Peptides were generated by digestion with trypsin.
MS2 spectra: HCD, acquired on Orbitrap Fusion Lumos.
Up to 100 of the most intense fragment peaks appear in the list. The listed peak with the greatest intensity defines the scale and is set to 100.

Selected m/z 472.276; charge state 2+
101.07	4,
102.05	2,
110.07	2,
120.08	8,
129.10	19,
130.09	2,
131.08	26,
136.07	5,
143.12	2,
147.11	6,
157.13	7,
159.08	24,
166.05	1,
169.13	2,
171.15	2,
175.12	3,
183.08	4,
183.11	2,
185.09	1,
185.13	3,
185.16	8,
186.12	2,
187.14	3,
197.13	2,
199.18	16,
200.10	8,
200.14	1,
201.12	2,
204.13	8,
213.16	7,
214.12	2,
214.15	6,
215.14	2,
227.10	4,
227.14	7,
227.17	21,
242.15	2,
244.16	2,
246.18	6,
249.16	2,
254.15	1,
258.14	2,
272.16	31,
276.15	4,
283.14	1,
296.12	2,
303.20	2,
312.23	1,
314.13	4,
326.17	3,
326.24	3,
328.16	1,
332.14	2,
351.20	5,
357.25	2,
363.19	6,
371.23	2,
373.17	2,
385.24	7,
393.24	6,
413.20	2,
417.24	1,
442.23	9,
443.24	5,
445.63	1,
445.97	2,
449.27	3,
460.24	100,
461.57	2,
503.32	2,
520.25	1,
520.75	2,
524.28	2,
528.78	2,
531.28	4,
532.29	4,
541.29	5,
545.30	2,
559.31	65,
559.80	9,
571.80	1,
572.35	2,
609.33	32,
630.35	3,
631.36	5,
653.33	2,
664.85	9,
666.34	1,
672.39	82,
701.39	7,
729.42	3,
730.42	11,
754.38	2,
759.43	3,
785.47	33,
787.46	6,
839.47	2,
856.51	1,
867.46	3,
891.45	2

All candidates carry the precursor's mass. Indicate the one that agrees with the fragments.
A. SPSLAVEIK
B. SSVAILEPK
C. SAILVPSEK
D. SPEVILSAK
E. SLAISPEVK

Candidate C, SAILVPSEK.

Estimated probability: 99%
Assignments: 460.24 y4, 672.39 y6, 559.31 y5, 785.47 y7, 272.16 b3, 131.08 a2, 159.08 b2, 227.17 int. IL, 129.10 y1-H2O, 199.18 int. IL-CO, 442.23 y4-H2O, 185.16 int. LV-CO, 385.24 b4, 213.16 int. LV, 157.13 int. AI-CO, 147.11 y1, 363.19 y3, 393.24 y7^2, 541.29 y5-H2O, 314.13 int. PSE, 276.15 y2, 185.13 int. AI, 326.24 int. ILV, 296.12 int. PSE-H2O, 413.20 int. VPSE, 244.16 a3, 130.09 y1-NH3, 102.05 E immonium, 357.25 a4, 197.13 int. VP, 258.14 y2-H2O, 169.13 int. VP-CO, 185.09 int. PS, 254.15 b3-H2O, 856.51 y8